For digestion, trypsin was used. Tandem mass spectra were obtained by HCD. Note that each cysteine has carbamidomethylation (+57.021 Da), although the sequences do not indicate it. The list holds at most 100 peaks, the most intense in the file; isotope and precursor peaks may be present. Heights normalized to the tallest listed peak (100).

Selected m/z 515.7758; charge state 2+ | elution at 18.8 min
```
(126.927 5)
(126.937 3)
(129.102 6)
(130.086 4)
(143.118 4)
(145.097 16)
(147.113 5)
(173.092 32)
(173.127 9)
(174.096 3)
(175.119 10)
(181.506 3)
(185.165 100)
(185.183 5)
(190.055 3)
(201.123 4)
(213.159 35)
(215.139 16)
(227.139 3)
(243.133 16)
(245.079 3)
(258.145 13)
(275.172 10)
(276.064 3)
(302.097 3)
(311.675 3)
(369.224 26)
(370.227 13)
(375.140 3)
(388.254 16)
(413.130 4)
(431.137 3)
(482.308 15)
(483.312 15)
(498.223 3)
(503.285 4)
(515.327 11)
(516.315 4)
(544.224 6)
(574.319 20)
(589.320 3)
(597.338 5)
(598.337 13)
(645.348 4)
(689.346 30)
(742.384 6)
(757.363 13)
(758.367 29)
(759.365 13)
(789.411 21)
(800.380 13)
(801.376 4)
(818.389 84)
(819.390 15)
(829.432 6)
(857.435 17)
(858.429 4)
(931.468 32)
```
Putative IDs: {"VLEDADLQK": "secure"}
Mods: none; Precursor neutral mass: 1029.537 Da; Order not shown by the fragments: none
Annotation: 129.102 y(1)-18 | 130.086 y(1)-17 | 147.113 y(1) | 185.165 a(2) | 213.159 b(2) | 215.139 int. LE-28 | 243.133 int. LE | 258.145 y(2)-17 | 275.172 y(2) | 302.097 int. DAD | 388.254 y(3) | 503.285 y(4) | 574.319 y(5) | 689.346 y(6) | 800.380 y(7)-18 | 818.389 y(7) | 819.390 y(7) M+1 | 931.468 y(8)
Another precursor seems to contribute: TAVCDIPPR (2+), giving 173.092 b(2) | 175.119 y(1) | 369.224 y(3) | 482.308 y(4) | 597.338 y(5) | 757.363 y(6)